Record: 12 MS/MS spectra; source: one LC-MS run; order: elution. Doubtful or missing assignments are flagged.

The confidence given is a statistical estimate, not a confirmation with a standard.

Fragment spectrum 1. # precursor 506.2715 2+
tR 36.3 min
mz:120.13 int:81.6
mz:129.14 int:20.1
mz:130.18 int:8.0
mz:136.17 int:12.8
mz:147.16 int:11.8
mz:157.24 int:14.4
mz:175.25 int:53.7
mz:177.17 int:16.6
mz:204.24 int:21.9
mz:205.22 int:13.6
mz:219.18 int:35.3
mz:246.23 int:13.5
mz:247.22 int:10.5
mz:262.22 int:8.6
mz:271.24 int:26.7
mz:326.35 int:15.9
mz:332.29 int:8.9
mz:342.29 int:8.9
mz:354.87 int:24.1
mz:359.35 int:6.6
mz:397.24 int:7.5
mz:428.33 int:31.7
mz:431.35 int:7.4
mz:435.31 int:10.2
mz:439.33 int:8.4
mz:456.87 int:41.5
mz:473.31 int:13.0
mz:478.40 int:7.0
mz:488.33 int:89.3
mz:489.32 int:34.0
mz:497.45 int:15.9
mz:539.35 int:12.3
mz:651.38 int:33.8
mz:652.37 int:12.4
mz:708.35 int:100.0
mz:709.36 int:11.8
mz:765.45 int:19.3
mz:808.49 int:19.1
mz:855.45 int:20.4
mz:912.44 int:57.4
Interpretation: VGFGYGK[+57.0215]AR
Estimated probability: 75%
Not ruled out: none
Fragment ions: 708.35 y6 | 488.33 y4 | 120.13 F immonium | 912.44 y8 | 175.25 y1 | 456.87 y8++ | 489.32 y4 isotope | 651.38 y5 | 428.33 y7++ | 354.87 y6++ | 855.45 y7 | 129.14 a2 | 497.45 precursor-H2O++ | 326.35 y5++ | 157.24 b2 | 246.23 y2 | 136.17 Y immonium | 652.37 y5 isotope | 709.36 y6 isotope | 431.35 y3

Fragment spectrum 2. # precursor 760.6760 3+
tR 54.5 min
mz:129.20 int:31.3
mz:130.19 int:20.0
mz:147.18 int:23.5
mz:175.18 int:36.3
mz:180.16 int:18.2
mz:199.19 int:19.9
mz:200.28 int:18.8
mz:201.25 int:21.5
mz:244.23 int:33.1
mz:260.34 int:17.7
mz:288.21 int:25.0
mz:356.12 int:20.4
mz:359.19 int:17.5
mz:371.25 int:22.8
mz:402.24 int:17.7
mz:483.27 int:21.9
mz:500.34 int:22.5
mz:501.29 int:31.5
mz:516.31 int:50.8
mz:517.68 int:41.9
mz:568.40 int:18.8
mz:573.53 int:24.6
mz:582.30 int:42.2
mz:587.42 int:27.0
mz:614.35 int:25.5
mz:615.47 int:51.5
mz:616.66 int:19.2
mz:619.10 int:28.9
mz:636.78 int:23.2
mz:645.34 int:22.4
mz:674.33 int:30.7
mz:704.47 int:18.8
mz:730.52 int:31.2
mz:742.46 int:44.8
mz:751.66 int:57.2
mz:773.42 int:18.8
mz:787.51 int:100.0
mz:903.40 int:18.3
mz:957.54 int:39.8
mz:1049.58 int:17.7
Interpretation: MH[+57.0215]VHDENNEC[+57.0215]GIGDVVEIR
Estimated probability: 40%
Not ruled out: MHVH[+57.0215]DENNEC[+57.0215]GIGDVVEIR (prob. 25%)
The doubt is over which residue is modified.
Fragment ions, assuming the first: 787.51 y7 | 615.47 y5 | 516.31 y4 | 582.30 b9++ | 517.68 b8++ or b13+++ | 957.54 y9 | 175.18 y1 | 730.52 y6 | 288.21 y2 | 616.66 y5 isotope | 903.40 b7-NH3

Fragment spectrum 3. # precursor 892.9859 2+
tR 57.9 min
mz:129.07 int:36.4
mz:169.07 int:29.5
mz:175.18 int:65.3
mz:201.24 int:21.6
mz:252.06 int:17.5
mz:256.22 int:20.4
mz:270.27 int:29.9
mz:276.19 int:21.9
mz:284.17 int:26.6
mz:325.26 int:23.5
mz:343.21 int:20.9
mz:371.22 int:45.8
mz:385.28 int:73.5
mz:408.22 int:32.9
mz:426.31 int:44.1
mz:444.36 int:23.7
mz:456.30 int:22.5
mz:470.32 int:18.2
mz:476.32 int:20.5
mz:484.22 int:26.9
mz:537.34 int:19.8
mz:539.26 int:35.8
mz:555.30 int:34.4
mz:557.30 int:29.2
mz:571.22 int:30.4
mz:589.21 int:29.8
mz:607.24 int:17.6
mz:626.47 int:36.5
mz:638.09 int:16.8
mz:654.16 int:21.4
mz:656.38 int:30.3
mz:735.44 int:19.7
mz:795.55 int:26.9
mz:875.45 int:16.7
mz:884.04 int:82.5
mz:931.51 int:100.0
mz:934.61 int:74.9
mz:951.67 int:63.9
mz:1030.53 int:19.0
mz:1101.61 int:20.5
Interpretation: [+42.0106]-VGGSTYQVPVEVRPVR
Estimated probability: 90%
Not ruled out: none
Fragment ions: 931.51 b9 | 884.04 precursor-H2O++ | 934.61 y8-NH3 | 175.18 y1 | 951.67 y8 | 371.22 y3 | 426.31 b5-H2O | 626.47 y5 | 444.36 b5 | 325.26 b4-H2O | 343.21 b4 | 476.32 y8++ | 256.22 b3 | 735.44 b7 | 1030.53 b10 | 607.24 b6

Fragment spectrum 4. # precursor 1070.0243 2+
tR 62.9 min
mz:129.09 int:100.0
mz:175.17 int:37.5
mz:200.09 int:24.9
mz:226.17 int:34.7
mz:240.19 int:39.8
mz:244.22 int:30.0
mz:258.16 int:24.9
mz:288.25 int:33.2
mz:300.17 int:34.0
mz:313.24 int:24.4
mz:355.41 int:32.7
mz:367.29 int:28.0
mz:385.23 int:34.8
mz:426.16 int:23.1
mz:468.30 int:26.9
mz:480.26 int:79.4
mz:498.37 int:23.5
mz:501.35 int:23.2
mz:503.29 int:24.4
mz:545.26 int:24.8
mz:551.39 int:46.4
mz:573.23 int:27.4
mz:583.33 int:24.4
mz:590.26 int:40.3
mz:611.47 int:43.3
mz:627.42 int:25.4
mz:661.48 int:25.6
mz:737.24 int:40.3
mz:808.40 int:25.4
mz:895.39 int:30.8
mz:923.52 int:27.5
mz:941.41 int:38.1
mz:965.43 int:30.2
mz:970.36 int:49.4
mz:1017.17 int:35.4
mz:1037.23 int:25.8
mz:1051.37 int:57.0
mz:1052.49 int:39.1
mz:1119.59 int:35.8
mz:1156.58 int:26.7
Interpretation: no peptide assigned

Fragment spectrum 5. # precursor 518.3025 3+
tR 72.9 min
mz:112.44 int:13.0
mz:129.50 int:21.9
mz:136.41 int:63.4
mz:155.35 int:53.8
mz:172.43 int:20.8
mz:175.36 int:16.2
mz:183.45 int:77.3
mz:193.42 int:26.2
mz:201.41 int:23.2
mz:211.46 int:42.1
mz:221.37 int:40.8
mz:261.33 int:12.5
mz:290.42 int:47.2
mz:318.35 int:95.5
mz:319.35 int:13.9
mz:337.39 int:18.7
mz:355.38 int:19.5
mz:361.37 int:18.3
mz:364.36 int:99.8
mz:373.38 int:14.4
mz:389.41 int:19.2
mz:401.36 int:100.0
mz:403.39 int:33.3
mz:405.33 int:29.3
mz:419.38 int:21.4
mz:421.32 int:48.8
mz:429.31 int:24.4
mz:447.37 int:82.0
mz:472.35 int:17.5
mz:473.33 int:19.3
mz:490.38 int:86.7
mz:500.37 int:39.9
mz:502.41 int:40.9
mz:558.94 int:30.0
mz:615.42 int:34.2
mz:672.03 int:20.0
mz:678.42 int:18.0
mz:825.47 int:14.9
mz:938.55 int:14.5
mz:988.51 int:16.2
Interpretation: [+26.0157]-ALLLKEDEIVIDR
Estimated probability: 80%
Not ruled out: none
Fragment ions: 183.45 a2 | 290.42 y2 | 211.46 b2 | 502.41 y4 | 615.42 y5 | 403.39 y3 | 558.94 y9++ | 405.33 b7++ | 419.38 b4-H2O | 672.03 y11++ | 988.51 y8 | 175.36 y1 | 938.55 b8

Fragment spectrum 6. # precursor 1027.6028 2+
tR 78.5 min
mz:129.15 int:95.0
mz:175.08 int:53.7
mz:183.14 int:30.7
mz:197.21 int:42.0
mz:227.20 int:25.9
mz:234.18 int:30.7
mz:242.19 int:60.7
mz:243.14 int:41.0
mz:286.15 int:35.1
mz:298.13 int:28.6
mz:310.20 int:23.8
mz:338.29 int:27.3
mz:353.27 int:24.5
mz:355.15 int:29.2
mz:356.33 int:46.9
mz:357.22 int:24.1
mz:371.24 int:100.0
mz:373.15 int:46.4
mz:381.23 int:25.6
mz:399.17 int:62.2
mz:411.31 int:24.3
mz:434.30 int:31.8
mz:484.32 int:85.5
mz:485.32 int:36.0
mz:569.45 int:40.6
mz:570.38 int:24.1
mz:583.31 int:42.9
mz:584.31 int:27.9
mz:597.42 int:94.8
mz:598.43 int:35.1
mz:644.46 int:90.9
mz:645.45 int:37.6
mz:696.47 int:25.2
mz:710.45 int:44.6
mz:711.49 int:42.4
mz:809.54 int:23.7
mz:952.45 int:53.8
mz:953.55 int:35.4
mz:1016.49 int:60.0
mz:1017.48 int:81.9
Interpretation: LKEILIVVEPM[+15.9949]QPLSISK with an M+1 precursor
Estimated probability: 99%
Not ruled out: none
Fragment ions: 371.24 b3 | 129.15 y1-H2O | 597.42 b5 | 644.46 y6 | 484.32 b4 | 242.19 b2 | 1016.49 y9 | 710.45 b6 | 569.45 a5 | 645.45 y6 isotope | 485.32 b4 isotope | 598.43 b5 isotope | 434.30 y4 | 234.18 y2 | 696.47 b12-H2O++ | 353.27 b3-H2O | 809.54 b7

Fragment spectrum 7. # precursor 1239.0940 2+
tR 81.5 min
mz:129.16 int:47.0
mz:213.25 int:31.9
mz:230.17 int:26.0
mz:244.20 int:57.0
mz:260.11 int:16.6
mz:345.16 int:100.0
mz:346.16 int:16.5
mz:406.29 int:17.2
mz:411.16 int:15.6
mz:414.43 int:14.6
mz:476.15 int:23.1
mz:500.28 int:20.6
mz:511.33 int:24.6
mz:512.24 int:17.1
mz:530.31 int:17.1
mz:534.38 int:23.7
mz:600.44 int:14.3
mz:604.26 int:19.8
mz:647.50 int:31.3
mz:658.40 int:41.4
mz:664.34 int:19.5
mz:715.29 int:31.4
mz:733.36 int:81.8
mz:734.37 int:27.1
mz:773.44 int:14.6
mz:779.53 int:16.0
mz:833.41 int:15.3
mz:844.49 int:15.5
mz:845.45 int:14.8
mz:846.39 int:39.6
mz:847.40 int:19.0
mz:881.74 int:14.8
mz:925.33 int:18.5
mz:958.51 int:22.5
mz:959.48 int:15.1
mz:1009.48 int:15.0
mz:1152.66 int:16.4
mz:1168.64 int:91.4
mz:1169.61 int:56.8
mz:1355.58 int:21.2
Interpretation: DNDMKELYLWPINADQQGTPK with an M+1 precursor
Estimated probability: 90%
Not ruled out: DNDMKELYLWPIN[+0.9840]ADQQGTPK (prob. 5%)
Deamidation and a 13C precursor both add about 1 Da.
Fragment ions, assuming the first: 345.16 b3 or y3 | 1168.64 y11 | 733.36 b6 | 244.20 y2 | 1169.61 y11 isotope | 129.16 y1-H2O | 658.40 y6 | 846.39 b7 | 715.29 b6-H2O | 734.37 b6 isotope | 230.17 b2 | 476.15 b4 | 958.51 y9 | 604.26 b5 | 847.40 b7 isotope | 530.31 y5 | 844.49 y8 | 959.48 y9 isotope | 1009.48 b8 | 773.44 y7

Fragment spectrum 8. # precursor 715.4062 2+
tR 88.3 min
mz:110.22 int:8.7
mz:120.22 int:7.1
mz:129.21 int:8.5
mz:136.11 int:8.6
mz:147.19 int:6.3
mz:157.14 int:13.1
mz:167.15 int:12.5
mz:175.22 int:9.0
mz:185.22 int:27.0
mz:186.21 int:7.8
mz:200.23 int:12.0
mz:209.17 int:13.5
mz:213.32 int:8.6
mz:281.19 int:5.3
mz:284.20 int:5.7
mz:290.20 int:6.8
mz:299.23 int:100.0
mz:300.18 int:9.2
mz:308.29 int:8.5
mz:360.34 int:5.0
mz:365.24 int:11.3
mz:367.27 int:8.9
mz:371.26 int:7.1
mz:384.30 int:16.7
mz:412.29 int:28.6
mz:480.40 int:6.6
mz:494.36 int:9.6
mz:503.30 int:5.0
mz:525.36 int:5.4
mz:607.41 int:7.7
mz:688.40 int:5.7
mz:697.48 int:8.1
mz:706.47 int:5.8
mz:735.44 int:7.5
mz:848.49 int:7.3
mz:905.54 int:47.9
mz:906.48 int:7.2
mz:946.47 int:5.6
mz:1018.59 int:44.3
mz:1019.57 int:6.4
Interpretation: [+42.0106]-AANIIGIQIEFAK
Estimated probability: 80%
Not ruled out: none
Fragment ions: 299.23 b3 | 905.54 y8 | 1018.59 y9 | 412.29 b4 | 185.22 b2 | 384.30 a4 | 157.14 a2 | 167.15 b2-H2O | 200.23 y2-H2O | 365.24 y3 | 494.36 y4 | 129.21 y1-H2O | 607.41 y5 | 735.44 y6 | 848.49 y7 | 906.48 y8 isotope | 120.22 F immonium | 1019.57 y9 isotope | 147.19 y1 | 706.47 precursor-H2O++ | 525.36 b5 | 281.19 b3-H2O

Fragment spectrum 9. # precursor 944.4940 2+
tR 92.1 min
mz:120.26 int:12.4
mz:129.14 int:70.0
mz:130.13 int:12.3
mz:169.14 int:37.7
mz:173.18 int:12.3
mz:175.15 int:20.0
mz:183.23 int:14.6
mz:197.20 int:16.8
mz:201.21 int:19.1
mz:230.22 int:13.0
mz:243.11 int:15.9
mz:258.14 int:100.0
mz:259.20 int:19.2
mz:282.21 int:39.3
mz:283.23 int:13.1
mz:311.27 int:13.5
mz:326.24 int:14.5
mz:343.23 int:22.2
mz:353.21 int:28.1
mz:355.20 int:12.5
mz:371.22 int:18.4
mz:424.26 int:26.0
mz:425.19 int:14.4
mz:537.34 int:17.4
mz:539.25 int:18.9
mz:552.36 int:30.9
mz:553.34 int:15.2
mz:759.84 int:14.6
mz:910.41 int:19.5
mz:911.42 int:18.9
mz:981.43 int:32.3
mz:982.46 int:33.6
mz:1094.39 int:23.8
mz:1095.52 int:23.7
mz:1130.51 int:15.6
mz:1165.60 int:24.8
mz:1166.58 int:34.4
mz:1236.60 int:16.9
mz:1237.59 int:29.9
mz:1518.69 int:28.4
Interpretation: GAEIPALAALAQN[+0.9840]DYTIR
Estimated probability: 50%
Not ruled out: GAEIPALAALAQ[+0.9840]NDYTIR (prob. 40%)
The doubt is over which residue is modified.
Fragment ions, assuming the first: 258.14 b3 | 129.14 b2 | 981.43 y8 | 552.36 y4 | 353.21 b4-H2O | 1165.60 y10 | 343.23 a4 | 175.15 y1 | 910.41 y7 | 539.25 b6 | 371.22 b4 | 1236.60 y11 | 553.34 y4 isotope | 230.22 a3

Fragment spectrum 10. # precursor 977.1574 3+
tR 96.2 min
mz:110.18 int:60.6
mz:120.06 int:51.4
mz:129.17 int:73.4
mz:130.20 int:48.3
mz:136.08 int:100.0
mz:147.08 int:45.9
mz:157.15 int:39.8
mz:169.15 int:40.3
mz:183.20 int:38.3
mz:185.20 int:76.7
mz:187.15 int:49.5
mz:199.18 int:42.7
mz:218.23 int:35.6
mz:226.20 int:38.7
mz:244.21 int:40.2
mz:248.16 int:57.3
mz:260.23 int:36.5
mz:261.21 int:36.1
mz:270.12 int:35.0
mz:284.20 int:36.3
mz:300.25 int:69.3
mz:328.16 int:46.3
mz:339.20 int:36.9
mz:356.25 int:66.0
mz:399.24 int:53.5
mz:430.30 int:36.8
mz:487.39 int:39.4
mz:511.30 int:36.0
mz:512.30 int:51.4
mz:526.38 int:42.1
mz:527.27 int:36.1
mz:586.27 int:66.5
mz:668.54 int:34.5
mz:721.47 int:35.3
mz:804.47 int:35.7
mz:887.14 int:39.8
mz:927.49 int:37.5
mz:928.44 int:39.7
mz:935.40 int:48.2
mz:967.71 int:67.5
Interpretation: LADLVVTDDIAAQLQQEGISM[+15.9949]DPNDLK with an M+1 precursor
Estimated probability: 75%
Not ruled out: none
Fragment ions: 185.20 b2 | 300.25 b3 | 586.27 y5 | 512.30 b5 | 935.40 y8 | 147.08 y1 | 157.15 a2 | 260.23 y2

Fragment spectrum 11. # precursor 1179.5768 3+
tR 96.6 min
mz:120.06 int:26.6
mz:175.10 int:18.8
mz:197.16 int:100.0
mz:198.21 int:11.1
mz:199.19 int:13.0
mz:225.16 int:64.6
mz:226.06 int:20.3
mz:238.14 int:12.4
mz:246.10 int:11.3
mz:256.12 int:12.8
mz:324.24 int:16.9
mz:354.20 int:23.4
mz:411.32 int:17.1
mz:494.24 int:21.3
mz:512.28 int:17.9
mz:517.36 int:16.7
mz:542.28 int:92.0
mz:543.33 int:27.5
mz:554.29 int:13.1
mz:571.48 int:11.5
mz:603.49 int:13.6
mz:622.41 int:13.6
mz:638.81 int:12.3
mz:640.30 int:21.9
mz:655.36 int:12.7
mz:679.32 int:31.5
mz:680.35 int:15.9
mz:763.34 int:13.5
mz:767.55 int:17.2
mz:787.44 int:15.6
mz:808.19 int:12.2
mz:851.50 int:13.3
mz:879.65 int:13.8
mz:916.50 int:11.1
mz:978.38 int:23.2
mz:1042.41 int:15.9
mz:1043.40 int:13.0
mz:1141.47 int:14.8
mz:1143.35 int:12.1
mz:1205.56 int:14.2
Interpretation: [+26.0157]-VVEGTQFEC[+57.0215]LKDTFVGPTLIAYSM[+15.9949]EHPGAAAR
Estimated probability: 90%
Not ruled out: none
Fragment ions: 197.16 a2 | 542.28 y6 | 225.16 b2 | 679.32 y7 | 543.33 y6 isotope | 120.06 F immonium | 354.20 b3 | 640.30 b6 | 494.24 b5-H2O | 175.10 y1 | 512.28 b5 | 767.55 b13++ | 411.32 b4 | 1042.41 y10 | 680.35 y7 isotope | 787.44 b7 | 1205.56 y11 | 879.65 y17++ | 603.49 y11++ | 622.41 b6-H2O | 1043.40 y10 isotope | 638.81 y12++ | 246.10 y2 | 916.50 b8

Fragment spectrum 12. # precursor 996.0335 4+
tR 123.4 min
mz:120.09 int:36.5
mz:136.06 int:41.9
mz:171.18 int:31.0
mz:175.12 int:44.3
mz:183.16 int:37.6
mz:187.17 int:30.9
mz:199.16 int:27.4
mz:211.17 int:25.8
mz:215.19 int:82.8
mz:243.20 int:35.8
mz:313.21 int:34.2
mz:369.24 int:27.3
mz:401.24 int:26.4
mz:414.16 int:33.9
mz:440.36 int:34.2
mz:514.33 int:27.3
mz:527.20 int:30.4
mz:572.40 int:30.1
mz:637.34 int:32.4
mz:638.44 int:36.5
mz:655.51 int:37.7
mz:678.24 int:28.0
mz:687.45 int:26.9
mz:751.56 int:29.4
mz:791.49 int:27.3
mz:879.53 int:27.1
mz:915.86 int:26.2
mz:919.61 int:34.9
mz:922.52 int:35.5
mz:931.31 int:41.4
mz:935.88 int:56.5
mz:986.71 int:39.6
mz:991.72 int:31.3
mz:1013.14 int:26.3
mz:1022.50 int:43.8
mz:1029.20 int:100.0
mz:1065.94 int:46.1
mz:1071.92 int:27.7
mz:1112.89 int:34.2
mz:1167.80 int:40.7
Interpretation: LEPTNTLQPILEK[+57.0215]LYQAQTLTQQESHQLFSAVVR
Estimated probability: 40%
Not ruled out: none
Fragment ions: 1029.20 y26+++ | 215.19 a2 | 175.12 y1 | 1022.50 y18++ | 136.06 Y immonium | 1167.80 y20++ | 986.71 y17++ | 120.09 F immonium | 243.20 b2 | 922.52 y16++ | 919.61 y8 | 991.72 precursor-H2O++++ | 187.17 y3++ | 572.40 y10++ | 751.56 b7-H2O | 678.24 y6 | 1071.92 y27+++ | 514.33 y5-NH3 | 791.49 y7 | 879.53 b8-H2O | 1013.14 y18-H2O++

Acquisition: Sample species: Salmonella phage SPN3US. Conditions of this sample: material: cells; medium: M9CA medium with glucose. Protease: trypsin. Acquisition instrument: Orbitrap Fusion Lumos. MS2 resolution: low (0.5 m/z tolerance).